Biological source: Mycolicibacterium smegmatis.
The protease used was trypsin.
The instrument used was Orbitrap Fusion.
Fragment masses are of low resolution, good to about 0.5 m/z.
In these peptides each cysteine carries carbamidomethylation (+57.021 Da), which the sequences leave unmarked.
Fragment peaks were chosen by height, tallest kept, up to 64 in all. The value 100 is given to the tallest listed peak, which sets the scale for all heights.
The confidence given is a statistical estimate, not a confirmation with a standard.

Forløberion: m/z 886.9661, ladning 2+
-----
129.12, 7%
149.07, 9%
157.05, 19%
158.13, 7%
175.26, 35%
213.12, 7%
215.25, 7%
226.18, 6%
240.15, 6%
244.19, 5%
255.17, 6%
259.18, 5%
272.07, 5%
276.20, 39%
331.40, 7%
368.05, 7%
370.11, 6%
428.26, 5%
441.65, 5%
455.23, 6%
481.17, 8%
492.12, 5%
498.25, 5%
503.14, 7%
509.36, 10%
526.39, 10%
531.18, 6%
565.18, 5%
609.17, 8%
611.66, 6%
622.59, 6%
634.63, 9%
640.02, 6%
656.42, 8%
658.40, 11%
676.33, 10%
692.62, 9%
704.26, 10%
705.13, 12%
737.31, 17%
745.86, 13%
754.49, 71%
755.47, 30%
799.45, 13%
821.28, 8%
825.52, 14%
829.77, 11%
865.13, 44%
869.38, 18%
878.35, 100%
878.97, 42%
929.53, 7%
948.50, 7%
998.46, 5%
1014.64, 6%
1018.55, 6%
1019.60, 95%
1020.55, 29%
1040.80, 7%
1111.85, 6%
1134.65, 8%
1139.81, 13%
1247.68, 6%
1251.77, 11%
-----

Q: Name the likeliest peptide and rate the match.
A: RQAAVLDAGGTVTQETR (prob. 99%)

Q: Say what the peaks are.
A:
- y1, 175.26
- y2, 276.20
- y9, 948.50
- y10, 1019.60
- y11, 1134.65
- y12, 1247.68
- b5, 526.39
- b7, 754.49
- b8, 825.52
- b12, 1139.81
- y2-NH3, 259.18
- b5-NH3, 509.36
- a1, 129.12
- prec-H2O++, 878.35
- b7 M+1, 755.47
- y10 M+1, 1020.55

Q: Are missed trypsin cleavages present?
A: 1 missed: after R1.

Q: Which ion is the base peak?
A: m/z 878.35 is identified as prec-H2O++, representing the whole peptide after loss of water.

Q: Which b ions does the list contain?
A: b5, b7, b8 and b12.

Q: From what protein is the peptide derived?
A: Aspartyl/glutamyl-tRNA(Asn/Gln) amidotransferase subunit B (gatB, A0QUX1), residues 260 to 276.